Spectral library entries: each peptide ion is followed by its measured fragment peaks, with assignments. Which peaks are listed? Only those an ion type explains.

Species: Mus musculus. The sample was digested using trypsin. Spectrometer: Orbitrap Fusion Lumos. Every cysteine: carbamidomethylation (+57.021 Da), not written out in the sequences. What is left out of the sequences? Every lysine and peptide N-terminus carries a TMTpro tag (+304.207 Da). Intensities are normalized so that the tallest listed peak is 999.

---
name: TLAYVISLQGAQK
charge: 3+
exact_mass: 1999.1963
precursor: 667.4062
productMz: [136.075,173.128,183.112,201.123,242.149,305.213,406.261,451.319,519.345,561.367,562.351,562.389,579.377,590.382,650.414,707.436,725.450,753.445,818.471,824.518,835.493,852.513,965.597,1034.616,1052.628]
relInt: [196,72,28,55,35,96,79,348,116,27,78,26,145,545,88,281,89,999,133,47,74,657,99,189,74]
ann: ["immonium Y","internal IS-CO","internal IS-H2O","internal IS","internal LQ","tag ion","b(1)","y(1)","b(2)","y(2)-H2O","y(2)-NH3","a(3)","y(2)","b(3)","y(3)","y(4)","a(4)","b(4)","y(5)-NH3","a(5)","y(5)","b(5)","b(6)","b(7)-H2O","b(7)"]
Chance of being right: 0.99